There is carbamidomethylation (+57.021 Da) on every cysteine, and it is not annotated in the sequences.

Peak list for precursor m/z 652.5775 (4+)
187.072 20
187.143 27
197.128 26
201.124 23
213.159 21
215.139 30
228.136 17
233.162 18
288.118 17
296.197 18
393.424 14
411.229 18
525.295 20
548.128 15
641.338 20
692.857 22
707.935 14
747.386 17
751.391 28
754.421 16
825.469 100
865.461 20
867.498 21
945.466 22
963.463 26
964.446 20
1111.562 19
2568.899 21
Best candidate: RFSLEGGESFIAAMDELIQHAGTK [90%]
Calculated monoisotopic mass: 2606.2799 Da | Matched intensity: 22% | Cleavages seen: 7 of 23 | Protein: 2-oxoglutarate dehydrogenase E1 component (sucA, Q1LLP7) | Location: 230-253 | Taxon: Cupriavidus metallidurans
Peak assignments: 641.338 y6+ | 754.421 y7+ | 867.498 y8+ | 1111.562 y10+ | 692.857 y13++ | 747.386 b7+ | 963.463 b9+

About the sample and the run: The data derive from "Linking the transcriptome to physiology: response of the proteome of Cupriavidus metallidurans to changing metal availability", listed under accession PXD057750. Derived from Cupriavidus metallidurans CH34. Sample details: medium: Tris-buffered mineral salt medium with sodium gluconate. Protease: trypsin. Run on Orbitrap Exploris 480, fragmented with HCD.